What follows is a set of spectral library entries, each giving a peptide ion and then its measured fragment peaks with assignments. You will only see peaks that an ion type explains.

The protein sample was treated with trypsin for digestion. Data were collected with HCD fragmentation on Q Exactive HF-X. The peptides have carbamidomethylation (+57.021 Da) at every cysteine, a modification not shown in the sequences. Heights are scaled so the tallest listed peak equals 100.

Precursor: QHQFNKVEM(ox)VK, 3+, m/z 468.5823
101.073 8 a1
110.073 11 immonium H
120.083 10 immonium F
129.104 72 y1-H2O
130.088 20 y1-NH3
147.115 23 y1
246.185 9 y2
248.117 28 b2-H2O
249.101 53 b2-NH3
266.128 10 b2
311.172 8 y5++
375.222 5 y6++
377.162 28 b3-NH3
383.198 5 b6-H2O++
393.224 10 y3
425.897 6 y10+++
432.241 6 y7++
432.737 6 b7-H2O++
433.230 11 b7-NH3++
458.268 22 y4-CH4SO
462.578 69 p-H2O+++
462.909 100 p-NH3+++
497.255 5 b8-H2O++
504.255 9 y4-H2O
505.776 10 y8++
522.267 49 y4
524.239 11 b4-NH3
557.337 22 y5-CH4SO
560.804 8 y9-H2O++
561.299 18 y9-NH3++
569.812 10 y9++
621.337 44 y5
637.296 10 b5-H2O
655.306 5 b5
749.430 6 y6
765.384 5 b6-H2O
766.377 6 b6-NH3
Probability: 0.99

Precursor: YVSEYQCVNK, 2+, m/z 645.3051
129.104 16 y1-H2O
130.088 3 y1-NH3
136.078 74 immonium Y
147.115 11 y1
189.090 4 int(SE-CO)
217.085 5 int(SE)
235.147 100 a2
244.133 6 y2-NH3
261.159 9 y2
263.143 24 b2
292.132 4 int(YQ)
332.165 2 b3-H2O
350.177 3 b3
360.230 4 y3
380.151 2 int(SEY)
406.197 2 y6++
508.210 2 int(SEYQ)
520.263 12 y4
631.297 3 y5-NH3
648.323 6 y5
811.389 16 y6
940.430 6 y7
1009.452 2 y8-H2O
1010.441 3 y8-NH3
1027.465 65 y8
1126.528 4 y9
Probability: 0.99

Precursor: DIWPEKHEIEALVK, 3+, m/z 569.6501
110.073 20 immonium H
129.104 59 y1-H2O
130.088 40 y1-NH3
147.115 70 y1
159.094 100 immonium W
201.126 67 a2
229.121 25 b2
246.185 16 y2
359.270 8 y3
533.823 8 y9++
646.874 44 y11++
731.381 9 b12++
739.912 20 y12++
938.546 10 y8
Probability: 0.99

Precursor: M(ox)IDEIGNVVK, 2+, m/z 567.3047
102.057 3 immonium E
129.104 20 y1-H2O
130.088 12 y1-NH3
147.115 25 y1
197.131 12 b2-CH4SO
233.135 100 a2
246.185 12 y2
261.130 17 b2
271.144 7 int(GNV)
312.160 6 b3-CH4SO
345.257 5 y3
376.159 9 b3
459.297 3 y4
505.203 7 b4
516.321 27 y5
535.306 23 p-CH4SO++
629.408 15 y6
725.357 4 b7-CH4SO
740.438 6 y7-H2O
758.446 14 y7
855.467 3 y8-H2O
873.481 52 y8
986.568 8 y9
Probability: 0.99